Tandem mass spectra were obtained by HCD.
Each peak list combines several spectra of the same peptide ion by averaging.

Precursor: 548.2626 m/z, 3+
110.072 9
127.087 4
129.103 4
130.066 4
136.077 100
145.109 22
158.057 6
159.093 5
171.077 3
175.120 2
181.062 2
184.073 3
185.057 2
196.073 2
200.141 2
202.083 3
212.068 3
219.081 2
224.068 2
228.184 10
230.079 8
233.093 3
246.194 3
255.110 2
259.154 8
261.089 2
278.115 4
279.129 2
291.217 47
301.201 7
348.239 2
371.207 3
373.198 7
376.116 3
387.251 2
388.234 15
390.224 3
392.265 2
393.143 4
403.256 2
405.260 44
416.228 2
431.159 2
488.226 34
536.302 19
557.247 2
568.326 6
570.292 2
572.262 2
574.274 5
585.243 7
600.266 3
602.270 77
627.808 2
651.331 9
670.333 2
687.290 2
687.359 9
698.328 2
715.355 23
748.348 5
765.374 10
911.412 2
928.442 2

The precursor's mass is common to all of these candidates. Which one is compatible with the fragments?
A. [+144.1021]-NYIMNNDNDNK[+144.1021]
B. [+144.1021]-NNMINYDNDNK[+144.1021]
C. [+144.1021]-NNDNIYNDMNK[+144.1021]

C

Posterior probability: 99%
Labelled peaks:
mz,ion
136.077,Imm-Y
145.109,intact tag
202.083,int. ND-CO
230.079,int. ND
259.154,b1
278.115,int. YN
291.217,y1
373.198,b2
387.251,y2-H2O
388.234,y2-NH3
393.143,int. YND
405.260,y2
488.226,b3
536.302,y3
574.274,a4
585.243,b4-NH3
602.270,b4
651.331,y4
687.359,a5
698.328,b5-NH3
715.355,b5
748.348,y5-NH3
765.374,y5
911.412,y6-NH3
928.442,y6